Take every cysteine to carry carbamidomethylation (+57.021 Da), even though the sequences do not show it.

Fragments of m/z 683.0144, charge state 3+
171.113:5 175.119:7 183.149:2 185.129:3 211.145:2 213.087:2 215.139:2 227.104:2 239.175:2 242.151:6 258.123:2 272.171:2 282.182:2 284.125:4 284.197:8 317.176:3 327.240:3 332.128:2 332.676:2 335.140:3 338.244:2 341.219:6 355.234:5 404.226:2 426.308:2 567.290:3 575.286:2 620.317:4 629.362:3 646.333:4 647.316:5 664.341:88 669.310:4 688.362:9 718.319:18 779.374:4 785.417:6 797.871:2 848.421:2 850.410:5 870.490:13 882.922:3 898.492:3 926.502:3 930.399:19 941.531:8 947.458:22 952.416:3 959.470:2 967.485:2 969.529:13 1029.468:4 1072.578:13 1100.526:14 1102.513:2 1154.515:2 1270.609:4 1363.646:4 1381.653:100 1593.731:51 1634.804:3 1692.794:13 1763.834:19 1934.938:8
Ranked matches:
1) LGIAVPDPIAMPADPYTQR, carrying a sodium ion in place of a proton (+21.982 Da) at an undetermined site: fairly high
Fragment ions:
171.11	b2
175.12	y1
183.15	int(PI-CO)
185.13	int(IA)
211.15	int(PI)
213.09	int(DP)
242.15	int(GIA)
282.18	int(PIA)
284.13	int(PAD)
284.20	b3
327.24	a4
332.68	y5++
341.22	int(GIAV)
355.23	b4
404.23	y3
567.29	y4
646.33	y5-H2O
647.32	y5-NH3
664.34	y5
688.36	b7
779.37	y6
785.42	b8
850.41	y7
898.49	b9
947.46	y8
967.49	y18++
969.53	b10
1593.73	y14
1692.79	y15
1763.83	y16

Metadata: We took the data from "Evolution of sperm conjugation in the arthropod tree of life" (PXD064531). Sample details: organism: Cuerna striata; material: spermatostyles (pooled from several males); extract: SDS-PAGE gel slice, in-gel tryptic digest; fraction: gel slice 2. Enzyme: trypsin. These spectra were measured on Orbitrap Fusion Lumos.